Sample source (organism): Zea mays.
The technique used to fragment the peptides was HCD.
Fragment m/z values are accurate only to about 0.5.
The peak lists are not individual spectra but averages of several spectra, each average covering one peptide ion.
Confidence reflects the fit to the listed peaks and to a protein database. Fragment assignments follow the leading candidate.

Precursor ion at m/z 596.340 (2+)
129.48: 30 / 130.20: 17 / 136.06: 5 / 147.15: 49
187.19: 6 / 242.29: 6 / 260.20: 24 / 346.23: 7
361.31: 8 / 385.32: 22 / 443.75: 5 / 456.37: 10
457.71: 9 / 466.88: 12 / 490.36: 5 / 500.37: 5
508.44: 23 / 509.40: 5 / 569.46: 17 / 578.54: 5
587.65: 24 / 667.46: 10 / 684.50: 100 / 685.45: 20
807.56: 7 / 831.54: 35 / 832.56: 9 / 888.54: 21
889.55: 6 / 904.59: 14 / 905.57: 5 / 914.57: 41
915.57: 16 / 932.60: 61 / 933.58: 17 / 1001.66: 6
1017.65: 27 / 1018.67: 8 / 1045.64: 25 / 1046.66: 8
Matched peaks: 130.20 = y1-NH3, 147.15 = y1, 260.20 = y2, 361.31 = y3, 385.32 = b3, 456.37 = b4, 466.88 = b8++, 490.36 = y4-H2O, 508.44 = y4, 569.46 = b5, 587.65 = parent-H2O++, 667.46 = b6-NH3, 684.50 = b6, 685.45 = b6 13C, 807.56 = y7, 831.54 = b7, 832.56 = b7 13C, 904.59 = y8-H2O or a8, 914.57 = b8-H2O, 932.60 = b8, 933.58 = b8 13C, 1017.65 = y9-H2O or a9, 1045.64 = b9, 1046.66 = b9 13C
Peptide call: RIDAIDFTIK (confidence 99%)
PTMs: none | Elemental formula: C54H90N14O16 | Monoisotopic mass: 1190.6659 Da | Intensity explained: 80% | Bond coverage: 7 of 9 | Protein: Pyruvate, phosphate dikinase regulatory protein, chloroplastic (PDRP1, Q195N6) | Organism: Zea mays | Order not shown by the fragments: R1-D3